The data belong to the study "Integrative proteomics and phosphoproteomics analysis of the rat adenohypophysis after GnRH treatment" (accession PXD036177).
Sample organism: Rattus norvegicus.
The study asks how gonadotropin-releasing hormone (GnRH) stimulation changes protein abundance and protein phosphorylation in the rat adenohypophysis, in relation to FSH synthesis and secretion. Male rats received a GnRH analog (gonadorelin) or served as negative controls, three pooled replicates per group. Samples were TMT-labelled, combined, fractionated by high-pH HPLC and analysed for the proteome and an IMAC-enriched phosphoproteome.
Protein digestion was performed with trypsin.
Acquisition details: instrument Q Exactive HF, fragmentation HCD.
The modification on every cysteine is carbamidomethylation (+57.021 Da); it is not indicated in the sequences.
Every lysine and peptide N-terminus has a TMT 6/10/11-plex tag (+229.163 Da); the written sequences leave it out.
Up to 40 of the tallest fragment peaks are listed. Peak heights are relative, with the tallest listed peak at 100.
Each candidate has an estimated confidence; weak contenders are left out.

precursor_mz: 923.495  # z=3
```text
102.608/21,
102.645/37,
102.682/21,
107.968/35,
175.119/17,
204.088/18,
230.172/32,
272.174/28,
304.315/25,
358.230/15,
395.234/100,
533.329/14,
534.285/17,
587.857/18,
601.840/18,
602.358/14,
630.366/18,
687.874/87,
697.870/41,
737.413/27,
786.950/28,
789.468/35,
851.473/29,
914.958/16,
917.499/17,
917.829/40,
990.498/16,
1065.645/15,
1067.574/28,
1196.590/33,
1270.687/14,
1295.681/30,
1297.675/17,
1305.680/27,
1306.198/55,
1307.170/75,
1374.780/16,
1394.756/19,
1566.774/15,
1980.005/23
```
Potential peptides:
1. KVEYSHGDVVEYDCKPR, very high, 99%
Mods: only the fixed ones | Molecular formula: C114[13C]12H197N28[15N]3O36S | Monoisotopic mass: 2767.4572 Da | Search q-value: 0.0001 | From protein: Complement factor H (Cfh, Q91YB6) | Species: Rattus norvegicus | Stretches of unproven order: K1-S5, Y12-D13, C14-K15
Ion assignments:
| m/z | ion |
|---|---|
| 175.12 | y1 |
| 230.17 | tag ion |
| 272.17 | y2 |
| 395.23 | y4^2+ |
| 533.33 | b5^2+ |
| 534.29 | y6^2+ |
| 601.84 | b6^2+ |
| 630.37 | b7^2+ |
| 687.87 | b8^2+ |
| 697.87 | y9^2+ |
| 737.41 | b9^2+ |
| 786.95 | b10^2+ |
| 789.47 | y4 |
| 851.47 | b11^2+ |
| 917.50 | precursor-18^3+ |
| 917.83 | precursor-17^3+ |
| 990.50 | b13^2+ |
| 1065.65 | b5 |
| 1067.57 | y6 |
| 1196.59 | y7 |
| 1295.68 | y8 |
| 1297.68 | b16^2+ |
| 1394.76 | y9 |
| 1566.77 | y11 |
| 1980.01 | b13 |